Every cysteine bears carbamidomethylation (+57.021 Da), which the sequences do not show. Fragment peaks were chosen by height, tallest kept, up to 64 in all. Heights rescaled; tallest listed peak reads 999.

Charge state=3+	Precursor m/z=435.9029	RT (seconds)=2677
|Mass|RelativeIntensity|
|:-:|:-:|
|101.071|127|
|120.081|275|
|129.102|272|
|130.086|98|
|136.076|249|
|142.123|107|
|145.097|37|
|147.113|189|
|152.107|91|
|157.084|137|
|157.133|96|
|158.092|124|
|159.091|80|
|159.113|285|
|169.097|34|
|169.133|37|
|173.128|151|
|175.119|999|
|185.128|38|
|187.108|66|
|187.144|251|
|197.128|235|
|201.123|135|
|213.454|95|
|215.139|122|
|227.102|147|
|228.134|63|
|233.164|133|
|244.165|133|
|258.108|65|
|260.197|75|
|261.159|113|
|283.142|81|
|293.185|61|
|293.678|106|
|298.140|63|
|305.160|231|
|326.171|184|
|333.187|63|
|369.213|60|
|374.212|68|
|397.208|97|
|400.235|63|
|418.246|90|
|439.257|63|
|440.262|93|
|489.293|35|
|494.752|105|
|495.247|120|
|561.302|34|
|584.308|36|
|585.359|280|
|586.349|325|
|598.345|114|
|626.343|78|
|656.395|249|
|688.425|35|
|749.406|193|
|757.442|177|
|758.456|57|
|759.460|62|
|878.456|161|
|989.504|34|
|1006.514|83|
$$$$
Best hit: ISVQEYPWKR (99%)
Chemical formula: C61H92N16O16 | Calculated monoisotopic mass: 1304.6877 Da | Intensity explained: 35% | Cleavages seen: 7 of 9 | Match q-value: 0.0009 | Taxon: Dreissena polymorpha
Matched peaks: 175.12 [y1], 489.29 [y3], 586.35 [y4], 293.68 [y4++], 749.41 [y5], 878.46 [y6], 1006.51 [y7], 201.12 [b2], 158.09 [y1-NH3], 494.75 [y7-H2O++], 495.25 [y7-NH3++], 173.13 [a2], 101.07 [imm. Q], 136.08 [imm. Y], 159.09 [imm. W]

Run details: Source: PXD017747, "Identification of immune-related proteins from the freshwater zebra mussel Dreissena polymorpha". The biological material was derived from Dreissena polymorpha. Digestion protease: trypsin. Run on Q Exactive HF.